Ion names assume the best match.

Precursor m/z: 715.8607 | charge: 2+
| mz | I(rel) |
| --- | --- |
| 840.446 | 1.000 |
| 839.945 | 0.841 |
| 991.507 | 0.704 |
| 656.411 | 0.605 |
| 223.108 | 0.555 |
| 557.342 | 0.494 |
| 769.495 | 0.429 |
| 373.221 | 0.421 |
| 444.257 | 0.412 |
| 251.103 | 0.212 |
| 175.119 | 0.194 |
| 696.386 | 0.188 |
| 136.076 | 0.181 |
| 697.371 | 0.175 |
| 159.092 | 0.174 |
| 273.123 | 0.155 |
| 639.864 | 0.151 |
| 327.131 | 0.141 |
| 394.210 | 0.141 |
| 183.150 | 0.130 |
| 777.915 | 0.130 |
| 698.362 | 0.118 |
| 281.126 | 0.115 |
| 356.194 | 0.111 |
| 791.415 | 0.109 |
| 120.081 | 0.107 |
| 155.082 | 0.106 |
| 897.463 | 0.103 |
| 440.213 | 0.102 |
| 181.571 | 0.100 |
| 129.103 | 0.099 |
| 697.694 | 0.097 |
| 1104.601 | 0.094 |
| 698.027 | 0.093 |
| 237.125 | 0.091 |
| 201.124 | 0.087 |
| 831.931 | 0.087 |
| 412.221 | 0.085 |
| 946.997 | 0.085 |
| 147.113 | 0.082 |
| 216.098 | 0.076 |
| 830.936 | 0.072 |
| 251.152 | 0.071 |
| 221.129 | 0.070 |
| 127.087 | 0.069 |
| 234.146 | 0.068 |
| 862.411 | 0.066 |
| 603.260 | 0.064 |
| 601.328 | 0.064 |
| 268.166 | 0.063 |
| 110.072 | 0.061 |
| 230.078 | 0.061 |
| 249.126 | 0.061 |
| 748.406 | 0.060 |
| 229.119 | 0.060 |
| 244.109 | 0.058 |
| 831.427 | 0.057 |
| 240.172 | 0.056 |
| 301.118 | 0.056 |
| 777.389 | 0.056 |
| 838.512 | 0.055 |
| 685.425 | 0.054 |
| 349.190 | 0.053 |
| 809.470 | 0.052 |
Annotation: y1 +R at 175.119, y3 +PT at 373.221, y4 +A at 444.257, y5 +L at 557.342, y6 +V at 656.411, y7 +L at 769.495, y8 +C[Cysteinyl] at 991.507, y9 +I at 1104.601, y10++ +P at 601.328, b3 +GDG at 230.078, b4 +P at 327.131, b5 +I at 440.213, y3-NH3 at 356.194, a5 at 412.221, int GPI at 268.166
Suggested sequence: GDGPIC[Cysteinyl]LVLAPTR
Confidence: 0.90
Modifications: cysteinylation on C6
Monoisotopic mass: 1429.7058 Da
Precursor error: +0.8 ppm
Explained intensity: 37%
Backbone bonds with an ion: 9 of 12
Observed mass: 1429.707 Da
Stretches of unproven order: G1-G3, P11-T12

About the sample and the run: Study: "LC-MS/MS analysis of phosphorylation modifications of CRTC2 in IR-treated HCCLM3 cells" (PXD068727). This sample is of Homo sapiens origin. Sample details: strain: HCCLM3; material: cells; treatment: ionizing irradiation; extract: CRTC2 pull-down, tryptic digest. Protease for the digest: trypsin. Spectra were acquired by HCD fragmentation; the instrument was Orbitrap Eclipse.